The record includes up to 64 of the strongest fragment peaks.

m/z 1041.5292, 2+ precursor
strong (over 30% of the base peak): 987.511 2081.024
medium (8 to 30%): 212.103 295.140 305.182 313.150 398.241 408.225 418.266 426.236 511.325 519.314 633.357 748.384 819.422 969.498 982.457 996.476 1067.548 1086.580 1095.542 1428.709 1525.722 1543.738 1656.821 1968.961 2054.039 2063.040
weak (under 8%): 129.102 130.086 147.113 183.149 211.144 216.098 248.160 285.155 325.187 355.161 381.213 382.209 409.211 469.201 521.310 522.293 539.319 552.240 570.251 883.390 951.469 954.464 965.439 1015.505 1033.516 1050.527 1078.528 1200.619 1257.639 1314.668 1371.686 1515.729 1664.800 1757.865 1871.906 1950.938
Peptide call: LPNTLS[+27.9949]GGGGNVPAADNTLGTK
Certainty: 90%
Molecular formula: C87H144N26O33
Calculated mass: 2081.0389 Da
Precursor mass error: +2.4 ppm
Share of listed intensity explained: 78%
Backbone bonds with an ion: 20 of 21
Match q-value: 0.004
Protein's organism: Candidatus Methylomirabilis
Neutral mass: 2081.044 Da
Fragment matches:
- 129.102: y1-H2O
- 130.086: y1-NH3
- 147.113: y1
- 183.149: a2
- 211.144: b2
- 212.103: int(PN)
- 216.098: int(NT)
- 248.160: y2
- 295.140: int(PNT-H2O)
- 305.182: y3
- 313.150: int(PNT)
- 325.187: b3
- 355.161: int(PAAD)
- 382.209: int(NVPA)
- 398.241: a4
- 408.225: b4-H2O
- 409.211: b4-NH3
- 418.266: y4
- 426.236: b4
- 469.201: int(PAADN)
- 511.325: a5
- 519.314: y5
- 521.310: b5-H2O
- 522.293: b5-NH3
- 539.319: b5
- 570.251: int(PAADNT)
- 633.357: y6
- 748.384: y7
- 819.422: y8
- 969.498: y10-H2O
- 987.511: y10
- 996.476: b11
- 1067.548: a12
- 1086.580: y11
- 1095.542: b12
- 1200.619: y12
- 1257.639: y13
- 1314.668: y14
- 1371.686: y15
- 1428.709: y16
- 1525.722: y17-H2O
- 1543.738: y17
- 1656.821: y18
- 1664.800: b18
- 1757.865: y19
- 1871.906: y20
- 1950.938: y21-H2O
- 1968.961: y21

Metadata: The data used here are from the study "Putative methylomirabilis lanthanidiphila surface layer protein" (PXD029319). Material from Candidatus Methylomirabilis lanthanidiphila was analysed. The digest was prepared with trypsin. The instrument in this experiment was Q Exactive.